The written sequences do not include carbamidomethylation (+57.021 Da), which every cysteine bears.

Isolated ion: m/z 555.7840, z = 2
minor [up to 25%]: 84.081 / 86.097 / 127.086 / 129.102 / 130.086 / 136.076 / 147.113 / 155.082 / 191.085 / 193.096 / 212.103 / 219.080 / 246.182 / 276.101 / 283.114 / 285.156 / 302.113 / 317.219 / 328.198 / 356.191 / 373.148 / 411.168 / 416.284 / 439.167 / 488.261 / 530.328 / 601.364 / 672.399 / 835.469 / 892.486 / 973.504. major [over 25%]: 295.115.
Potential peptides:
* M[Oxidation]AGYAAGGVAVK (0.99)
Monoisotopic mass: 1109.5539 Da
Mass error: -0.4 ppm
Bonds covered: 9 of 11
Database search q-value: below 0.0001
From protein: SRCR domain-containing protein (CHLRE_04g230536v5, A0A2K3DUW9)
Protein positions: 712-723
Neutral mass: 1109.553 Da
Order not shown by the fragments: M1-A2
Peak annotations:
m/z 84.081: imm. K-NH3
m/z 129.102: y1-H2O
m/z 130.086: y1-NH3
m/z 136.076: imm. Y
m/z 147.113: y1
m/z 155.082: b2-CH4SO
m/z 191.085: a2
m/z 212.103: b3-CH4SO
m/z 219.080: b2
m/z 246.182: y2
m/z 276.101: b3
m/z 285.156: internal-AGGV
m/z 317.219: y3
m/z 328.198: y8-NH3^2
m/z 411.168: a4
m/z 416.284: y4
m/z 439.167: b4
m/z 530.328: y6
m/z 601.364: y7
m/z 672.399: y8
m/z 835.469: y9
m/z 892.486: y10

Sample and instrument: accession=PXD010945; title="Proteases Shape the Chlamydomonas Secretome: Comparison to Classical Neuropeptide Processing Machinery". Material from Chlamydomonas reinhardtii was analysed. Experimental condition: material: soluble secretome of mating gametes; extract: SDS-PAGE gel slice, tryptic digest. Protease used: trypsin. Instrument = Orbitrap Fusion.